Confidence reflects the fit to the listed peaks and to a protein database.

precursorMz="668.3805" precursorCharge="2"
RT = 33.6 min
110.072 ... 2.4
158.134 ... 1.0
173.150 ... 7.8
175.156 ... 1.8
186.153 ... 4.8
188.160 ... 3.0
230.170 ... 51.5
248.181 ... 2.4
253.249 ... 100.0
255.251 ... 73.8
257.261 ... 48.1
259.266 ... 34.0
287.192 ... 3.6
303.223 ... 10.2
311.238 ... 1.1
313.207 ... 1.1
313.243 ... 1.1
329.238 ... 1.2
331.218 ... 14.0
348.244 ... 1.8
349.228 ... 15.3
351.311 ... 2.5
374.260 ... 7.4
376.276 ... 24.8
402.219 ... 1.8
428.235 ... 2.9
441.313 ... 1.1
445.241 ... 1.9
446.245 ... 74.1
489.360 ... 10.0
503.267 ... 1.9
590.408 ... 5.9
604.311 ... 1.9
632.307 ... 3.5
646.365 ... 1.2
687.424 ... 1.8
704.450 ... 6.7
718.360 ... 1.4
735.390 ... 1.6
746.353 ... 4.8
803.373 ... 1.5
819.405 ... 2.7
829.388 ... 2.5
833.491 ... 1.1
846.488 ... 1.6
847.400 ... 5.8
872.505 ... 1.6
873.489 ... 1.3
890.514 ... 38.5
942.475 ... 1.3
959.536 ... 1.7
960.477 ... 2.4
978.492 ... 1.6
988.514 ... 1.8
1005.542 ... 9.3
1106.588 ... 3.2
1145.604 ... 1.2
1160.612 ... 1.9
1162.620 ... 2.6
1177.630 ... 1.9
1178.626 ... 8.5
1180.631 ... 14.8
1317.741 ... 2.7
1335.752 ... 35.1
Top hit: (tmt)-TDGENTLK(tmt) (confident)
Mods: a TMT 6/10/11-plex tag on the N-terminus and a TMT 6/10/11-plex tag on K8; Chemical formula: C51[13C]8H100N12[15N]2O20; Calculated monoisotopic mass: 1334.7447 Da; Explained intensity: 47%; Cleavages seen: 7 of 7; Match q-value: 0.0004; Observed mass: 1334.746 Da
Marked peaks:
ion	m/z
y1	376.276
y2	489.360
y3	590.408
y4	704.450
y5	833.491
y6	890.514
y7	1005.542
b1	331.218
b2	446.245
b3	503.267
b4	632.307
b5	746.353
b6	847.400
b7	960.477
y4-NH3	687.424
y6-H2O	872.505
y6-NH3	873.489
y7-NH3	988.514
b2-H2O	428.235
b6-H2O	829.388
b7-H2O	942.475
a1	303.223
a4	604.311
a5	718.360
a6	819.405
p	1335.752
intact tag	230.170

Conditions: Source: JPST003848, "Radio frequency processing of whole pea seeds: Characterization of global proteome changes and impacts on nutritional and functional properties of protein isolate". In terms of species, the sample is from Lathyrus oleraceus subsp. oleraceus. The digest was prepared with trypsin. The mass spectrometer was Q Exactive.